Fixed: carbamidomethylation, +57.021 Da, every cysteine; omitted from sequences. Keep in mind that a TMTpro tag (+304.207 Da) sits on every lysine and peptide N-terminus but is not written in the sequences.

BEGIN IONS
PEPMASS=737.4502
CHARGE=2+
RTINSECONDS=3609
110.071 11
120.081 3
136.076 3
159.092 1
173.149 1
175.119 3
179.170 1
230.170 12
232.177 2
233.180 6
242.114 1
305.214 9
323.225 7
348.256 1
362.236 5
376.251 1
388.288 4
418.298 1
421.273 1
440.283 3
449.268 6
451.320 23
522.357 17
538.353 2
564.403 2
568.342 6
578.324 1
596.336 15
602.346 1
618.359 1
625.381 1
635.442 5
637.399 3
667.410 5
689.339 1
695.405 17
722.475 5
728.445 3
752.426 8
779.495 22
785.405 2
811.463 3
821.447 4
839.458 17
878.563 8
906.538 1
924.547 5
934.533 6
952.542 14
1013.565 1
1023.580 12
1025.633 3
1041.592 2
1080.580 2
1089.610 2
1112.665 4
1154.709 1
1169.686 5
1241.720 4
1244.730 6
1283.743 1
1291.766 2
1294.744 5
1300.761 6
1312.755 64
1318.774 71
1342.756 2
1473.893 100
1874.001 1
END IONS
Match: GSFVGSIAK, probability 99%
Formula: C55[13C]14H114N12[15N]4O18
Calculated monoisotopic mass: 1472.8848 Da
Error: +0.7 ppm
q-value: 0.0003
Observed mass: 1472.886 Da
Peak annotations:
ion	m/z
imm. F	120.081
whole tag	305.214
b1	362.236
a2	421.273
b2	449.268
y1	451.320
y2	522.357
a3	568.342
b3-18	578.324
b3	596.336
y3	635.442
a4	667.410
b4	695.405
y4	722.475
prec-18^2+	728.445
b5	752.426
y5	779.495
a6	811.463
b6-18	821.447
b6	839.458
y6	878.563
a7	924.547
b7-18	934.533
b7	952.542
b8	1023.580
y7	1025.633
y8	1112.665
prec	1473.893

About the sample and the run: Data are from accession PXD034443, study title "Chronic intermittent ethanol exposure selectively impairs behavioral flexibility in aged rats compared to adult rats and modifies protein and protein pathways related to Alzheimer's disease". Sampled organism(s): Rattus norvegicus. Sample details: material: hippocampus; time: young adult (8 weeks old at start); tmt mix: ethanol gavage and water gavage rats; fraction: 15. Digestion: trypsin. The measurements were made on Q Exactive HF.